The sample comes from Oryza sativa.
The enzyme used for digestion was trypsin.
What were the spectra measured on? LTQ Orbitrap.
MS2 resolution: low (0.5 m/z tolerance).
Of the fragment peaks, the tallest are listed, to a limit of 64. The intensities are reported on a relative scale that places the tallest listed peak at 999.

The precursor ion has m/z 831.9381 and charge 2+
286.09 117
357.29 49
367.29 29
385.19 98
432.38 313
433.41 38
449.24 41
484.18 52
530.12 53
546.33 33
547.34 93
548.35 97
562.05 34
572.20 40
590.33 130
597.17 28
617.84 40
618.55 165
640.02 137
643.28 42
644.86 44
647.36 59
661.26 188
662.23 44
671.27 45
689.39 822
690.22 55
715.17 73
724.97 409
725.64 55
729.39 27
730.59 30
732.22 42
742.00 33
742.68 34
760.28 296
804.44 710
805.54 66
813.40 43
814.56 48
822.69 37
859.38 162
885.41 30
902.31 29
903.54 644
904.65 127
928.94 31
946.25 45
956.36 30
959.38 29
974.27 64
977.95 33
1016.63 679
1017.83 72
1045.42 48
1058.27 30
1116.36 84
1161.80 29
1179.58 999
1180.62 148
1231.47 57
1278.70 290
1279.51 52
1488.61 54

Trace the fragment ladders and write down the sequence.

The precursor has m/z 831.9381 and charge 2+, which gives a neutral mass of 1661.862 Da.

y series read C-terminus first; origin at water plus a proton (19.018):
y ion 432.38: +413.36 = an unread stretch
y ion 547.34: +114.96 = D
y ion 618.55: +71.21 = A
y ion 689.39: +70.84 = A
y ion 804.44: +115.05 = D
y ion 903.54: +99.10 = V
y ion 1016.63: +113.09 = L/I
y ion 1179.58: +162.95 = Y
y ion 1278.70: +99.12 = V
The whole peptide (MH+) lies 384.17 above the last y ion, matching an unread stretch

Take a proton (1.007) as the start and read the b series from the N-terminus:
b ion 286.09: +285.08 = perhaps E + R, or V + W (order unknown)
b ion 385.19: +99.10 = V
b ion 484.18: +98.99 = V
b ion 647.36: +163.18 = Y
b ion 760.28: +112.92 = L/I
b ion 859.38: +99.10 = V
b ion 1045.42: +186.04 = perhaps W, or A + D, or E + G, or S + V (order unknown)
b ion 1116.36: +70.94 = A
b ion 1231.47: +115.11 = D
b ion 1488.61: +257.14 = perhaps A + W, or C(+57.02) + P, or E + K/Q, or R + T (order unknown)
Delta (MH+ - H2O - last b): 156.25 = R

The steps fix [285.08]VVYLVDAAD[257.14]R, where a mass stands for residues that they leave open. Leu and Ile weigh the same, so both are written L.

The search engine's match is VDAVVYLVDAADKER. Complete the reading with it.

285.08: VDA, 285.132 by calculation
257.14: KE, 257.138 by calculation
Peptide mass: 1661.862 Da (calculated).

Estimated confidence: 0.99
Assigned peaks:
| m/z | ion |
|---|---|
| 432.38 | y3 |
| 547.34 | y4 |
| 618.55 | y5 |
| 689.39 | y6 |
| 804.44 | y7 |
| 903.54 | y8 |
| 1016.63 | y9 |
| 1179.58 | y10 |
| 590.33 | y10++ |
| 1278.70 | y11 |
| 640.02 | y11++ |
| 724.97 | y13++ |
| 286.09 | b3 |
| 385.19 | b4 |
| 484.18 | b5 |
| 647.36 | b6 |
| 760.28 | b7 |
| 859.38 | b8 |
| 1045.42 | b10 |
| 1116.36 | b11 |
| 1231.47 | b12 |
| 1488.61 | b14 |
| 885.41 | y8-H2O |
| 367.29 | b4-H2O |
| 357.29 | a4 |
| 433.41 | y3 iso1 |
| 690.22 | y6 iso1 |
| 805.54 | y7 iso1 |
| 904.65 | y8 iso1 |
| 1180.62 | y10 iso1 |
| 1279.51 | y11 iso1 |